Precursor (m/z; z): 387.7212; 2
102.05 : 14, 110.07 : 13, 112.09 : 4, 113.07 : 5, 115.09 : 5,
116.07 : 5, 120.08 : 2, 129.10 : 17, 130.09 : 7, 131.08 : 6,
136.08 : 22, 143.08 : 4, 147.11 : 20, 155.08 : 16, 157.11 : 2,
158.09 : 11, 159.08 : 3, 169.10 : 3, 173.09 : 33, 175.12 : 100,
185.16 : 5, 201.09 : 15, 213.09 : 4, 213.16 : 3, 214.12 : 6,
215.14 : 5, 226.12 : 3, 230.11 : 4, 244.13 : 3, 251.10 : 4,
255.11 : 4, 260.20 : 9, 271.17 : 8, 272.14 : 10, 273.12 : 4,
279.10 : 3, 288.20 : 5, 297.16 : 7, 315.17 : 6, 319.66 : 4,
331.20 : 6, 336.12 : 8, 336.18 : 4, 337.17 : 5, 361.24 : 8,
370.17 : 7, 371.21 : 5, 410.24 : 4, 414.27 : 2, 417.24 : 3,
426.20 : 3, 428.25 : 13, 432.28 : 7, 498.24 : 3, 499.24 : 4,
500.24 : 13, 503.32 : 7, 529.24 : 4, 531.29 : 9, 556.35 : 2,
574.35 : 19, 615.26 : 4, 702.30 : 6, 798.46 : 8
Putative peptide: AEAAATLK [0.99]
Modified residues: none | Explained intensity: 31% | Neutral mass: 773.428 Da
Peaks accounted for: a2 173.09; y1 147.11; y6 574.35; y1-H2O 129.10; b2 201.09; Imm-E 102.05; y2 260.20; y3 361.24; y1-NH3 130.09; y4 432.28; y5 503.32; int. AAA 214.12; int. AAAT 315.17; a3 244.13; y6-H2O 556.35; y4-H2O 414.27

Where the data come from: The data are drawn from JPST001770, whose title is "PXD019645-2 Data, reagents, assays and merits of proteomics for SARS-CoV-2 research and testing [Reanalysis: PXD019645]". enzyme=trypsin. The peptides were measured on Orbitrap Fusion Lumos.